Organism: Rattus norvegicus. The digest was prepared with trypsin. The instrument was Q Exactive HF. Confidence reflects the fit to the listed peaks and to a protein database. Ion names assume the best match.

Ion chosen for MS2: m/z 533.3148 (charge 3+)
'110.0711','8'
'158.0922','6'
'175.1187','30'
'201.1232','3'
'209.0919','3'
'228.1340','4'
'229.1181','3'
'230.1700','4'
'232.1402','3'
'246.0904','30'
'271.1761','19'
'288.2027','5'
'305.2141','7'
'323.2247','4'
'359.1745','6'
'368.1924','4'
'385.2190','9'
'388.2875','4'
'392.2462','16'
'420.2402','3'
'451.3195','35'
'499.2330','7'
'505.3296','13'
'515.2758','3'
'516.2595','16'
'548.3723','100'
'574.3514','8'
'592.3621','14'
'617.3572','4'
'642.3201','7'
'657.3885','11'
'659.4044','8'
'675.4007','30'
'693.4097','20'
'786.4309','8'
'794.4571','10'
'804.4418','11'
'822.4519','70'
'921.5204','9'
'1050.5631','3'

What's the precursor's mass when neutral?
Neutral mass: 1596.923 Da; formula: (m/z − 1.00728) × 3.

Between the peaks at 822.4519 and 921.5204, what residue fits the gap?
It works out to 99.0685, which fits valine (V) (residue mass 99.0684).

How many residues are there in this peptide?
Its length is 9 residues.

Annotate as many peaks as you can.
y1 +K(tmtpro) 451.3195; y2 +P 548.3723; b1 +(tmtpro)-S 392.2462; b2 +L 505.3296; b3 +S 592.3621; b4 +T 693.4097; b5 +E 822.4519; b6 +V 921.5204; b7 +E 1050.5631; y3-18 659.4044; b3-18 574.3514; b4-18 675.4007; b5-18 804.4418; a5 794.4571; int LS 201.1232; int EV 229.1181; cleaved tag 305.2141

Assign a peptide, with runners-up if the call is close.
1. (tmtpro)-SLSTEVEPK(tmtpro) (confident, 99%)

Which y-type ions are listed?
y1 and y2.